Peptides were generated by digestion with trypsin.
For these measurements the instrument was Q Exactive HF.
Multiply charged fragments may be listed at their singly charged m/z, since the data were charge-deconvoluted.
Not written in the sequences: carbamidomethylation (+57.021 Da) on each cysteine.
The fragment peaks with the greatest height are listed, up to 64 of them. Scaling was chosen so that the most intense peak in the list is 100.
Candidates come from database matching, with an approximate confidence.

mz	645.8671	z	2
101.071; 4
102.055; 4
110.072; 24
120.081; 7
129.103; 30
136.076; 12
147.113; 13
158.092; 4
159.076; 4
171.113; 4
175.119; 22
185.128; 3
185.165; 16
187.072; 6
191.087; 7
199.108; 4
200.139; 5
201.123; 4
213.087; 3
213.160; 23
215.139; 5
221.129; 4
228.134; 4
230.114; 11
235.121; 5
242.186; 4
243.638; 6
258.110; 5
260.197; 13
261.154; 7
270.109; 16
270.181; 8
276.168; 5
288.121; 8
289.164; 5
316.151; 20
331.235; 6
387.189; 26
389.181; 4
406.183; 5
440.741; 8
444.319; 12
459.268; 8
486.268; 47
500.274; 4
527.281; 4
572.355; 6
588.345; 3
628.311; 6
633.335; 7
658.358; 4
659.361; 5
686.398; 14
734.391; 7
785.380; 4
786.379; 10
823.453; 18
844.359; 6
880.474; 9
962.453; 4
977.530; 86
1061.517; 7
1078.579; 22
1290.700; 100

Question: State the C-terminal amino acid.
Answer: It is arginine (R).

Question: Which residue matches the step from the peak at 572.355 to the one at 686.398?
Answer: The gap is 114.043, which matches asparagine (N), residue mass 114.043.

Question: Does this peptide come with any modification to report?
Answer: No, nothing to report.

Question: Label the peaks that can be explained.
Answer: 175.119 [y1+], 459.268 [y5+], 572.355 [y6+], 686.398 [y7+], 823.453 [y8+], 880.474 [y9+], 440.741 [y9++], 977.530 [y10+], 1078.579 [y11+], 213.160 [b2+], 158.092 [y1-NH3+], 185.165 [a2+], 228.134 [int(GAV)], 406.183 [int(PGHN)], 110.072 [imm(H)]

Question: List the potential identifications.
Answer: VLTPGHNLGAVGR [0.99]

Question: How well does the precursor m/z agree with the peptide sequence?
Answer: The mass error is -0.6 ppm, as the calculated m/z is 645.8675.

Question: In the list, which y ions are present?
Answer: y1, y5, y6, y7, y8, y9, y10 and y11.

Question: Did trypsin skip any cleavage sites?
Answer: None were missed.